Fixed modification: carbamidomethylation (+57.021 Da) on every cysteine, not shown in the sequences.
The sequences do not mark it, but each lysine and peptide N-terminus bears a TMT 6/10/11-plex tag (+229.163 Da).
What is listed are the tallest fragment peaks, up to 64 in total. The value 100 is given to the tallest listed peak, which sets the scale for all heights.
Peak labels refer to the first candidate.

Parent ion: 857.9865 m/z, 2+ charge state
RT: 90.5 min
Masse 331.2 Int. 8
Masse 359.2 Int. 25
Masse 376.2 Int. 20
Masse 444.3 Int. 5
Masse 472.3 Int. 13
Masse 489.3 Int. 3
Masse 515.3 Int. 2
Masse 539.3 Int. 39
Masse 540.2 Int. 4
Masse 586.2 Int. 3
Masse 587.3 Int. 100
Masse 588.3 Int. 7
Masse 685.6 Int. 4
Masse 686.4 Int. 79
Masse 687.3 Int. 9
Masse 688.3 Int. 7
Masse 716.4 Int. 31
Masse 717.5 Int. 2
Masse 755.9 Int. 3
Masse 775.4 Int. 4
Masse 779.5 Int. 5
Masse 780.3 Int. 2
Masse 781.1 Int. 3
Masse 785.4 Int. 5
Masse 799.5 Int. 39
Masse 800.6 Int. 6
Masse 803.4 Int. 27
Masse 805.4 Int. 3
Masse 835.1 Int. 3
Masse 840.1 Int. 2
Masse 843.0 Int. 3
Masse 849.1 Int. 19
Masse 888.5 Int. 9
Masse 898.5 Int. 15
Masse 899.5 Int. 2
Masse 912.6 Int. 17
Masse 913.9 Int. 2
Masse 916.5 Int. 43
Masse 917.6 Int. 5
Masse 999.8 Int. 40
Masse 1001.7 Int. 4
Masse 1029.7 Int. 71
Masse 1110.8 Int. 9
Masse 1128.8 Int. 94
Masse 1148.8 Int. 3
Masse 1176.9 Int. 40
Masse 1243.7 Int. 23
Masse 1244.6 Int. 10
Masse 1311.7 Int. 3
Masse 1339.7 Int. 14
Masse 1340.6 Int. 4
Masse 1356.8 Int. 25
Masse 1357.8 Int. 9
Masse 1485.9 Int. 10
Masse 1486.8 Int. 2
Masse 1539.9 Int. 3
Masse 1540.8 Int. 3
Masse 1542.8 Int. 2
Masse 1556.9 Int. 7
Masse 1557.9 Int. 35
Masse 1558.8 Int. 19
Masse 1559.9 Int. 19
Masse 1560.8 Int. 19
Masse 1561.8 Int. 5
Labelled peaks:
* 376.2 = y1 +K
* 539.3 = y2 +Y
* 686.4 = y3 +F
* 799.5 = y4 +I
* 912.6 = y5 +L
* 999.8 = y6 +S
* 1128.8 = y7 +E
* 1243.7 = y8 +D
* 1356.8 = y9 +I
* 359.2 = b1 +E
* 472.3 = b2 +I
* 587.3 = b3 +D
* 716.4 = b4 +E
* 803.4 = b5 +S
* 916.5 = b6 +L
* 1029.7 = b7 +I
* 1339.7 = b9 +FY
* 785.4 = b5-H2O
* 898.5 = b6-H2O
* 331.2 = a1
* 444.3 = a2
* 775.4 = a5
* 888.5 = a6
* 1001.7 = a7
* 1148.8 = a8
* 1311.7 = a9
* 849.1 = precursor-H2O++
* 540.2 = y2 M+1
* 588.3 = b3 M+1
* 687.3 = y3 M+1
* 717.5 = b4 M+1
* 800.6 = y4 M+1
* 917.6 = b6 M+1
* 1244.6 = y8 M+1
* 1340.6 = b9 M+1
* 1357.8 = y9 M+1
Likeliest peptide: EIDESLIFYK, confident, 99%
Calculated mass: 1713.9595 Da
Precursor mass error: -0.6 ppm
Cleavages seen: 9 of 9
From protein: Mesothelin (MSLN, Q13421)
Position in protein: 310-319
Neutral mass: 1713.958 Da
Order taken from the database: none

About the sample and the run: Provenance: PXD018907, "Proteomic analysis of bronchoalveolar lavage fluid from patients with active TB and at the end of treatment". The analysed material came from Homo sapiens. enzyme=trypsin. For these measurements the instrument was Orbitrap Fusion Lumos and fragmentation was done by CID. Fragments were measured at unit resolution, so match them within 0.5 m/z.